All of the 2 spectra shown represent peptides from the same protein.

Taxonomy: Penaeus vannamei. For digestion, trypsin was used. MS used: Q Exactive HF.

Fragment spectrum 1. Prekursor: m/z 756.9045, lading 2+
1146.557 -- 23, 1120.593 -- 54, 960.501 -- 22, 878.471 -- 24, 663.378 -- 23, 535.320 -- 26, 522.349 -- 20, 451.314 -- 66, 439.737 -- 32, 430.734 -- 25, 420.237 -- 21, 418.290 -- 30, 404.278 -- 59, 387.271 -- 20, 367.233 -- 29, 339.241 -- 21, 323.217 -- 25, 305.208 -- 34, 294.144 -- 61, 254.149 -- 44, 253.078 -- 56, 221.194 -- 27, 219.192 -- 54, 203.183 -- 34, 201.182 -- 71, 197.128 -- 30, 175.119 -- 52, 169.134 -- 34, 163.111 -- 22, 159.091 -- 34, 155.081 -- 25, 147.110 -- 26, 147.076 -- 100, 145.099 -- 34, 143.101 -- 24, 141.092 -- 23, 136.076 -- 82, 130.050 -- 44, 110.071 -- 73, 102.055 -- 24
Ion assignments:
147.076 → y1
294.144 → y2
404.278 → b1
535.320 → b2
663.378 → b3
878.471 → b5
1120.593 → b7
130.050 → y1-NH3
102.055 → imm(E)
Likeliest peptide: [+304.2054]-VMQNTLEVFQ
Assignment confidence: 99%

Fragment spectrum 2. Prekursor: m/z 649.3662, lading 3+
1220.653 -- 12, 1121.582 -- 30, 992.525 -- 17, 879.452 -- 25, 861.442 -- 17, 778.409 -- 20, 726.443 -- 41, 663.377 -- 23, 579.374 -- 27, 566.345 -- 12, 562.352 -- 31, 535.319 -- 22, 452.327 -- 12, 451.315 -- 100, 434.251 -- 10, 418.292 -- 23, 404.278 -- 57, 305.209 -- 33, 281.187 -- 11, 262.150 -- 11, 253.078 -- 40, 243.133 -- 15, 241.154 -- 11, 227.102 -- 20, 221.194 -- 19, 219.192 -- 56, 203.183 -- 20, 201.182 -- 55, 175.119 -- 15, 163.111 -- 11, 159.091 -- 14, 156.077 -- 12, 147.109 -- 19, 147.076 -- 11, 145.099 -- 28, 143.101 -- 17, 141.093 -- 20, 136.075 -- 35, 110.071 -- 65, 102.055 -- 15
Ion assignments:
451.315 → y1
579.374 → y2
726.443 → y3
404.278 → b1
535.319 → b2
663.377 → b3
778.409 → b4
879.452 → b5
992.525 → b6
1121.582 → b7
1220.653 → b8
562.352 → y2-NH3
861.442 → b5-H2O
243.133 → int LE
102.055 → imm(E)
Likeliest peptide: [+304.2054]-VMQN[+0.9840]TLEVFQK[+304.2054]
Assignment confidence: 99%

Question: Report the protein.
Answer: Vacuolar protein sorting-associated protein 35 (C7M84_002140, A0A423TRP3).

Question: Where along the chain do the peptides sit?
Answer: VMQNTLEVFQ (369-378), VMQNTLEVFQK (369-379).

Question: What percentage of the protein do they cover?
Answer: Out of 793 residues, 11; that is 1%.